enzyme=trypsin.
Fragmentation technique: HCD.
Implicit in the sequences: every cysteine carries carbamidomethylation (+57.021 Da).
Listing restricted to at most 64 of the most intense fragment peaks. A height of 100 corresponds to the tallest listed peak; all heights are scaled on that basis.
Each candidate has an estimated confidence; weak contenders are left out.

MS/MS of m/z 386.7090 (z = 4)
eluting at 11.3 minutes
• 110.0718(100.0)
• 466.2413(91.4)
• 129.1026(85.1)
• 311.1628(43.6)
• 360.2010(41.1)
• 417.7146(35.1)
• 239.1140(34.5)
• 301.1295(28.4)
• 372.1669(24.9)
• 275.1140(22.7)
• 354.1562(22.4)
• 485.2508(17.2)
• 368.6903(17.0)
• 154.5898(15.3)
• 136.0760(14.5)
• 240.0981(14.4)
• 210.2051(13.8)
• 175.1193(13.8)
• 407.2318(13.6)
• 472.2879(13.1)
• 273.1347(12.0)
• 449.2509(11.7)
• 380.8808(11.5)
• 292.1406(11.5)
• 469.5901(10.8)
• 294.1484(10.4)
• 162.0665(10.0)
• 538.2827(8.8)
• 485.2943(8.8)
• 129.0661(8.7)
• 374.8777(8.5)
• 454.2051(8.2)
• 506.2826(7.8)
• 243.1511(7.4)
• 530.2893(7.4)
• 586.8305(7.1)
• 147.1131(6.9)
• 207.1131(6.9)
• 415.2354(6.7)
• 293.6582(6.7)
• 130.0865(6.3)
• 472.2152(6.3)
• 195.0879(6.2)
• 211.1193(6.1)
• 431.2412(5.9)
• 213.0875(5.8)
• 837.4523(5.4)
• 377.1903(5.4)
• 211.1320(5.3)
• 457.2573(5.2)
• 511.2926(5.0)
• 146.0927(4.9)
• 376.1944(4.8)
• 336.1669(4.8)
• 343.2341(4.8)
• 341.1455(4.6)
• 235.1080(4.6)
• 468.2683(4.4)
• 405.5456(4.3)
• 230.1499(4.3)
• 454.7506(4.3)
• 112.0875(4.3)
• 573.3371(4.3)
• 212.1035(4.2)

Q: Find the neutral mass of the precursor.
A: From (m/z − 1.00728) × 4 we get 1542.807 Da.

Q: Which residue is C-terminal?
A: Arginine [R].

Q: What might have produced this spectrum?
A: HYALKPDAYPGRR [99%]

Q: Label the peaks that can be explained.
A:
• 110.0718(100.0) H immonium
• 466.2413(91.4) y8++
• 129.1026(85.1) n/a
• 311.1628(43.6) y8+++
• 360.2010(41.1) y6++
• 417.7146(35.1) y7++
• 239.1140(34.5) n/a
• 301.1295(28.4) b2
• 372.1669(24.9) b3
• 275.1140(22.7) n/a
• 354.1562(22.4) b3-H2O
• 485.2508(17.2) b4
• 368.6903(17.0) n/a
• 154.5898(15.3) n/a
• 136.0760(14.5) Y immonium
• 240.0981(14.4) n/a
• 210.2051(13.8) n/a
• 175.1193(13.8) y1
• 407.2318(13.6) n/a
• 472.2879(13.1) n/a
• 273.1347(12.0) a2
• 449.2509(11.7) n/a
• 380.8808(11.5) n/a
• 292.1406(11.5) n/a
• 469.5901(10.8) y12+++
• 294.1484(10.4) n/a
• 162.0665(10.0) n/a
• 538.2827(8.8) n/a
• 485.2943(8.8) y4
• 129.0661(8.7) n/a
• 374.8777(8.5) n/a
• 454.2051(8.2) n/a
• 506.2826(7.8) n/a
• 243.1511(7.4) y4++
• 530.2893(7.4) y9++
• 586.8305(7.1) y10++
• 147.1131(6.9) n/a
• 207.1131(6.9) internal YA-CO
• 415.2354(6.7) y11+++
• 293.6582(6.7) n/a
• 130.0865(6.3) y3+++
• 472.2152(6.3) n/a
• 195.0879(6.2) n/a
• 211.1193(6.1) n/a
• 431.2412(5.9) n/a
• 213.0875(5.8) internal PD
• 837.4523(5.4) n/a
• 377.1903(5.4) n/a
• 211.1320(5.3) n/a
• 457.2573(5.2) a4
• 511.2926(5.0) n/a
• 146.0927(4.9) n/a
• 376.1944(4.8) n/a
• 336.1669(4.8) n/a
• 343.2341(4.8) n/a
• 341.1455(4.6) n/a
• 235.1080(4.6) internal YA
• 468.2683(4.4) y4-NH3
• 405.5456(4.3) n/a
• 230.1499(4.3) n/a
• 454.7506(4.3) n/a
• 112.0875(4.3) R-NH3 immonium
• 573.3371(4.3) n/a
• 212.1035(4.2) n/a

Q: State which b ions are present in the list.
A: b2, b3 and b4.

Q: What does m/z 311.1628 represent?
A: The m/z 311.1628 peak is y8+++, meaning the last 8 residues (PDAYPGRR), charge 3+.

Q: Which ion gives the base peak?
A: The ion H immonium gives the peak at m/z 110.0718; it corresponds to the immonium ion of histidine.